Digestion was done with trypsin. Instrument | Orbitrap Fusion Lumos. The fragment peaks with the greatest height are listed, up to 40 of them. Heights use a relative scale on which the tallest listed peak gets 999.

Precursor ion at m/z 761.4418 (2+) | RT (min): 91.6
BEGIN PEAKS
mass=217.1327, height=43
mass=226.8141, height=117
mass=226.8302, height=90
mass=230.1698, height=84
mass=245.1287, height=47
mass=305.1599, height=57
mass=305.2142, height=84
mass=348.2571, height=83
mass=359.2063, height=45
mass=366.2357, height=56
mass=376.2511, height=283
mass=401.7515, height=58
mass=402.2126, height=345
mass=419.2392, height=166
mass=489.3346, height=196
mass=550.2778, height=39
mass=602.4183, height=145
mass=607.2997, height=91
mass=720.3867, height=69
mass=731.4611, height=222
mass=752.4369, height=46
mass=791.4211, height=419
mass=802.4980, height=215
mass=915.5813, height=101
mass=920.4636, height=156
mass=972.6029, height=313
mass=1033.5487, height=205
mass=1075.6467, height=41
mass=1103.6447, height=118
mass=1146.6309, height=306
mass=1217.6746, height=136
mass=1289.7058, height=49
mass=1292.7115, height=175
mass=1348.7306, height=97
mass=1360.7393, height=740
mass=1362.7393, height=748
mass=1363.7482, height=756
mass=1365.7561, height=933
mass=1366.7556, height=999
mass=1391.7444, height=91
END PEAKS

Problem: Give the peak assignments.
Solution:
y7+ 791.4211
y3-NH3+ 402.2126
b7+ 972.6029
y10+ 1146.6309
b1+ 376.2511
b4+ 731.4611
b5+ 802.4980
y9+ 1033.5487
b2+ 489.3346
y3+ 419.2392
y8+ 920.4636
b3+ 602.4183
b8+ 1103.6447
b6+ 915.5813
y5+ 607.2997
cleaved tag 305.2142
a1+ 348.2571
y6+ 720.3867
y2-NH3+ 305.1599
parent-H2O++ 752.4369
a8+ 1075.6467
y4+ 550.2778

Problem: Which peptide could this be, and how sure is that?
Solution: (+304.21)-ALLEALGMPFR [0.99]

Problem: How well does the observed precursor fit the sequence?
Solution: Calculation gives m/z 761.4428, hence an error of -1.3 ppm.